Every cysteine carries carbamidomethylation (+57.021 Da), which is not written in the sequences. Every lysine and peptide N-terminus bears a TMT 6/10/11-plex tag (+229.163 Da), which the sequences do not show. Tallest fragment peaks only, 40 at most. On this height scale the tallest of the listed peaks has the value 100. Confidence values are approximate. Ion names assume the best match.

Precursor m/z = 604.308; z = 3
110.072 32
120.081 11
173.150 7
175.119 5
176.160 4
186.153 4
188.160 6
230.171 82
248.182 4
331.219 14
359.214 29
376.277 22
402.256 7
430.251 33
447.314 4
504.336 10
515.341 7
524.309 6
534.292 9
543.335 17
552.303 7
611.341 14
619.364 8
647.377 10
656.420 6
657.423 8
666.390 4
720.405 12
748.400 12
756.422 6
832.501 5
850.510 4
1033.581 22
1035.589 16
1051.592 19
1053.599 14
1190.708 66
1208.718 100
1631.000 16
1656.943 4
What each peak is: 110.072 = imm. H, 120.081 = imm. F, 230.171 = whole tag, 376.277 = y1, 504.336 = y2, 524.309 = b2, 611.341 = b3, 619.364 = y3, 720.405 = a4, 748.400 = b4, 756.422 = y4
Sequence: FFSHFCHDQK 0.99
Modifications: only the fixed ones
Molecular formula: C78[13C]8H121N19[15N]2O20S
Matched intensity: 32%
Bonds covered: 7 of 9
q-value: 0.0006
Taxon: Homo sapiens
Precursor neutral mass: 1809.902 Da
Order not fixed by the main ion series: F1-F2, F5-C6

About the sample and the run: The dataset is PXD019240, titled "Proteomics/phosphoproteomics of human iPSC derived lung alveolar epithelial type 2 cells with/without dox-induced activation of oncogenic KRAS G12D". The origin of the sample is Homo sapiens. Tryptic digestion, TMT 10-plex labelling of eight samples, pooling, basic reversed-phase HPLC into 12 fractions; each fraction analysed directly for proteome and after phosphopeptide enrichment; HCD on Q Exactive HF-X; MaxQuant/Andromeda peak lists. Recorded for this sample: strain: iPSC line with NKX2-1 GFP and SFTPC tdTomato reporters; material: iPSC-derived alveolar epithelial type 2 cells; genotype: doxycycline-inducible KRAS G12D in AAVS1; extract: whole proteome; tmt mix: doxycycline vs vehicle. Enzyme used for proteolysis: trypsin. The data come from Q Exactive HF-X. The peak lists were processed by MaxQuant, which moves fragments of known charge to their 1+ m/z.